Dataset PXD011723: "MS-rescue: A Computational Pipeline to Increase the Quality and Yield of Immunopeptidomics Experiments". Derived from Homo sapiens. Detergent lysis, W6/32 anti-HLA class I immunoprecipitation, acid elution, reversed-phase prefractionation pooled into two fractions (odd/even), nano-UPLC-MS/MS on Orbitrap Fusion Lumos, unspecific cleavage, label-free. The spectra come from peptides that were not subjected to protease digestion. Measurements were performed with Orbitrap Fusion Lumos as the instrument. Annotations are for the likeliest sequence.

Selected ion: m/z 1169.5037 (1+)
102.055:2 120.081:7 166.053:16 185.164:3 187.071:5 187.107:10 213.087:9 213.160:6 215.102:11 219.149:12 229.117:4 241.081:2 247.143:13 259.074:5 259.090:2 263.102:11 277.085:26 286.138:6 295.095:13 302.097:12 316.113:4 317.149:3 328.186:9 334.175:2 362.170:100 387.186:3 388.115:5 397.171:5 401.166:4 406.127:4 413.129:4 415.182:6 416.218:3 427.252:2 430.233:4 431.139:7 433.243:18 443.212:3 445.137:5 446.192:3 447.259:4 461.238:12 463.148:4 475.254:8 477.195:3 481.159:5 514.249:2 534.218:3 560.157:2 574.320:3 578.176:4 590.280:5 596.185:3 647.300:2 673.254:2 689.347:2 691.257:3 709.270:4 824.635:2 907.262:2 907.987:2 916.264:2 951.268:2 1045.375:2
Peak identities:
102.055 → E immonium
120.081 → F immonium
166.053 → y1
185.164 → int(VL-CO)
187.071 → int(GE)
187.107 → int(DV-CO)
213.160 → int(VL)
215.102 → int(DV)
219.149 → a2
229.117 → int(LD)
241.081 → int(EE-H2O)
247.143 → b2
259.090 → int(EE)
263.102 → int(FD)
277.085 → y2-H2O
286.138 → int(LDG)
295.095 → y2
302.097 → int(DGE)
316.113 → int(GEE)
328.186 → int(DVL)
334.175 → a3
362.170 → b3
406.127 → y3-H2O
415.182 → int(LDGE)
431.139 → int(DGEE)
433.243 → a4
443.212 → int(DVLD)
461.238 → b4
463.148 → y4-H2O
475.254 → int(FDVL)
481.159 → y4
574.320 → b5
578.176 → y5-H2O
596.185 → y5
689.347 → b6
691.257 → y6-H2O
709.270 → y6
Possible identities: {"VFDVLDGEEM[Oxidation]": 0.99}
Monoisotopic mass: 1168.4958 Da
Bonds covered: 7 of 9
Protein: Cap-specific mRNA (nucleoside-2'-O-)-methyltransferase 1 (CMTR1, Q8N1G2)
Protein positions: 205-214
Order not fixed by the main ion series: V1-F2, G7-E8